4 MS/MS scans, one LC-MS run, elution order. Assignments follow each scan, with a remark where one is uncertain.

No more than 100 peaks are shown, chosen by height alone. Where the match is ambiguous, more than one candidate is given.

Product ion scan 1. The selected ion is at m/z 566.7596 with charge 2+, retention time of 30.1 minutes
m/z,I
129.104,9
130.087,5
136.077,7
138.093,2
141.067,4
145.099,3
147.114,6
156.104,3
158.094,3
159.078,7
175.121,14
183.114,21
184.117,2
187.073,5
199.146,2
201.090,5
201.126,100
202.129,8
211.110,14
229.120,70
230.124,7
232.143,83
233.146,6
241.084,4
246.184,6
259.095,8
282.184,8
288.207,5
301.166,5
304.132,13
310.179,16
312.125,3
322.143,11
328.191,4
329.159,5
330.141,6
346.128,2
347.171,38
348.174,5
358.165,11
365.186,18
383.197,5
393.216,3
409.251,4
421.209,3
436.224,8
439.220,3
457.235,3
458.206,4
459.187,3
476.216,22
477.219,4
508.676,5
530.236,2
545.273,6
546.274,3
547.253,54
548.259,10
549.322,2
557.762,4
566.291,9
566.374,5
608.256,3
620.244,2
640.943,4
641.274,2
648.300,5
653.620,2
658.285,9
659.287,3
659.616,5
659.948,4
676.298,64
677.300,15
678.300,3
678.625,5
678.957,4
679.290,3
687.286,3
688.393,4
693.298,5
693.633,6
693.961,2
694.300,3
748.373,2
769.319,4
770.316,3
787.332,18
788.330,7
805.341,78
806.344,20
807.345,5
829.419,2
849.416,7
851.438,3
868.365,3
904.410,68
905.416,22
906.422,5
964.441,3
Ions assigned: no ion series assigned
Peptide call: none found

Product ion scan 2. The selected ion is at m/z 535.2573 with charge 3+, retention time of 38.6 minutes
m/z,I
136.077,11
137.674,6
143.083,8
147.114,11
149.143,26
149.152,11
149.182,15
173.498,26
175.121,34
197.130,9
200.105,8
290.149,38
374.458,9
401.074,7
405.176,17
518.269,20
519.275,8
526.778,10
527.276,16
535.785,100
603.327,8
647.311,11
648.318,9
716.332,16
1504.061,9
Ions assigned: no ion series assigned
Peptide call: unassigned

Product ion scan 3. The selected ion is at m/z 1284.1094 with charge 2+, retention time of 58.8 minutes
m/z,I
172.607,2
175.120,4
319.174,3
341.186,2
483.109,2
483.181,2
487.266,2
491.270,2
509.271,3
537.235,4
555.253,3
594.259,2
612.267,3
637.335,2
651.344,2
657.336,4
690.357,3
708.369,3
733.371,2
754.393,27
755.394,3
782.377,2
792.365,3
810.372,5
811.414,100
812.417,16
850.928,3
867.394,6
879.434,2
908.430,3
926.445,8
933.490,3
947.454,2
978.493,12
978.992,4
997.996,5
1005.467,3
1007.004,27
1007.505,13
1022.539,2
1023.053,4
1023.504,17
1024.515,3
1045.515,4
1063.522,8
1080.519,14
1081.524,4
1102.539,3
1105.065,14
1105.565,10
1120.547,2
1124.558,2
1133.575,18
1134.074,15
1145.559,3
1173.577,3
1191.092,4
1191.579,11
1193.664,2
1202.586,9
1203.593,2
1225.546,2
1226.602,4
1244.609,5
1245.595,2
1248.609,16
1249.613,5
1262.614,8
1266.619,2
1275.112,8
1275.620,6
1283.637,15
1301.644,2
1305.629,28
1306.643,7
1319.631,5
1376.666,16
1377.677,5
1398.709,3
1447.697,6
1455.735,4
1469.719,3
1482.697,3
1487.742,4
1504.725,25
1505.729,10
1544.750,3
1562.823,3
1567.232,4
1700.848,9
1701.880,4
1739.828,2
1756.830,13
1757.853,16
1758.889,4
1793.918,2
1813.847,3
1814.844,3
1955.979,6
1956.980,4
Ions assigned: no ion series assigned
Peptide call: no peptide assigned

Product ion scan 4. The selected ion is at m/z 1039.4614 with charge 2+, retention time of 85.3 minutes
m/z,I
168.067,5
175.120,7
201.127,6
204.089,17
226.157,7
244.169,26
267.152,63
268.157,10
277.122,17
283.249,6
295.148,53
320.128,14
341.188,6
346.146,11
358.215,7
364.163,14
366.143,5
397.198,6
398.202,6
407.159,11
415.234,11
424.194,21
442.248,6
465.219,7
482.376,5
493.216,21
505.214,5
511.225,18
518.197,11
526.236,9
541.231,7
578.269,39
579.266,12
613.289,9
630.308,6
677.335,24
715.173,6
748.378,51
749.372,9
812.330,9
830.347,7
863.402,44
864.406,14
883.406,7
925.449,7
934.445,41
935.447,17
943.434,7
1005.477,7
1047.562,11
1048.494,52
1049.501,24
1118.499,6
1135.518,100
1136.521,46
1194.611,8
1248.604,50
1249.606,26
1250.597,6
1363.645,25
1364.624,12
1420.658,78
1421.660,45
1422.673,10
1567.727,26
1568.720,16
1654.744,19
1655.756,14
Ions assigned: no ion series assigned
Peptide call: none found

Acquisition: Sampled organism(s): Sus scrofa. Sample details: material: small intestinal submucosa; treatment: decellularized (commercial). Enzyme: trypsin. Run on Orbitrap Fusion.